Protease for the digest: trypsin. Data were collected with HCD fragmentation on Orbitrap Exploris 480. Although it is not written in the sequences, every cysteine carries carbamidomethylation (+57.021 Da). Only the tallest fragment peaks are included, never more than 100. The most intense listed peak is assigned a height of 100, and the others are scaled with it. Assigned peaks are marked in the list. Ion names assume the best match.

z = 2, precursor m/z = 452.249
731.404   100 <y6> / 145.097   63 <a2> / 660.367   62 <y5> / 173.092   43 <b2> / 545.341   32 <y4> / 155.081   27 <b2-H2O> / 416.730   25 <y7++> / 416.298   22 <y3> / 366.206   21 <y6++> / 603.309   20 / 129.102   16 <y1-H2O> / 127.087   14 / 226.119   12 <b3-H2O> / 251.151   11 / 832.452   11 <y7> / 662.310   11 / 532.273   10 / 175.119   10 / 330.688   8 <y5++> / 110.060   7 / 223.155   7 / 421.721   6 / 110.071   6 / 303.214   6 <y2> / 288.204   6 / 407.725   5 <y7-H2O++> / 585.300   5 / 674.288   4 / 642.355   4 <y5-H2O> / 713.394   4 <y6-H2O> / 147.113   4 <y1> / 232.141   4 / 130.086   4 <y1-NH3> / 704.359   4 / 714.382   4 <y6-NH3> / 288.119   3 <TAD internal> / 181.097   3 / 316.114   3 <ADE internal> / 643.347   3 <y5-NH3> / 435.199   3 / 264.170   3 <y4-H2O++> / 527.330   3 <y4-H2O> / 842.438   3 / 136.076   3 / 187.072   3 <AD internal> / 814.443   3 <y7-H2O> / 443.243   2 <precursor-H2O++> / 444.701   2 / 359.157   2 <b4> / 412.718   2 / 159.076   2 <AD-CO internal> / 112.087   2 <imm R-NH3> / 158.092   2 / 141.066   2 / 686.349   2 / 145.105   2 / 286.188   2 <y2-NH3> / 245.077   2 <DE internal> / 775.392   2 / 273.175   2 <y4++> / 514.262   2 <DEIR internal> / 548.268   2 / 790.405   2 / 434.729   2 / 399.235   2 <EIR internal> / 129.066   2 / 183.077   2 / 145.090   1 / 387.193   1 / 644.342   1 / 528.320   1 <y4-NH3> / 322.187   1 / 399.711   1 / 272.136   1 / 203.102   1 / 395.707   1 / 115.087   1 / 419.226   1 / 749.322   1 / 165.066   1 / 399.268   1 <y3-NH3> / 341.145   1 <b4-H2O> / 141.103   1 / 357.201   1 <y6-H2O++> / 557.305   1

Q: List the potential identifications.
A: ATADEIRK [firm, 99%]

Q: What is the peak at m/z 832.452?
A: That peak, m/z 832.452, is y7: the last 7 residues (TADEIRK), charge 1+.